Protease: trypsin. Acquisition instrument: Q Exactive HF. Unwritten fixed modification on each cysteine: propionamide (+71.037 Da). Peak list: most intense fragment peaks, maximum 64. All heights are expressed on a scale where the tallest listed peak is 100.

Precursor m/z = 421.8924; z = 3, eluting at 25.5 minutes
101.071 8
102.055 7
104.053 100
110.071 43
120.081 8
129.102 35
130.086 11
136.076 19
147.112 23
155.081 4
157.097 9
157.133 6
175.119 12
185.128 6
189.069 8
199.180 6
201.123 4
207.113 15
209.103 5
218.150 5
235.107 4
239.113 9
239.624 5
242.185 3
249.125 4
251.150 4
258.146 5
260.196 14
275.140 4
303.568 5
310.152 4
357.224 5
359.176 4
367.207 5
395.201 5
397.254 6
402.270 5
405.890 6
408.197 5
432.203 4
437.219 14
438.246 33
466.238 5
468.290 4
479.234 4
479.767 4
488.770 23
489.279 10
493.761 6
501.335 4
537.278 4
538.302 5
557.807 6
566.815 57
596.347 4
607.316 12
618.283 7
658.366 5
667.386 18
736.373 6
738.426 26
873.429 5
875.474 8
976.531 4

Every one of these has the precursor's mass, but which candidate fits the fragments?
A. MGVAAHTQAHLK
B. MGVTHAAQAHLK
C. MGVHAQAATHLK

Option B: MGVTHAAQAHLK. Matching the b and y ions to the spectrum gives 11 for A, 14 for B and 8 for C.

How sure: 99%
Peaks accounted for:
- 101.07: Q immonium
- 104.05: M immonium
- 110.07: H immonium
- 129.10: y1-18
- 130.09: y1-17
- 147.11: y1
- 157.10: int(GV)
- 189.07: b2
- 201.12: int(VT)
- 209.10: int(HA)
- 239.11: int(TH)
- 242.19: y2-18
- 251.15: int(HL)
- 258.15: int(GVT)
- 260.20: y2
- 310.15: int(THA)
- 395.20: int(GVTH)
- 397.25: y3
- 408.20: int(HAAQ)
- 438.25: y8(2+)
- 468.29: y4
- 479.77: y9-18(2+)
- 488.77: y9(2+)
- 538.30: y10(2+)
- 557.81: y11-18(2+)
- 566.82: y11(2+)
- 596.35: y5
- 667.39: y6
- 738.43: y7
- 875.47: y8
- 976.53: y9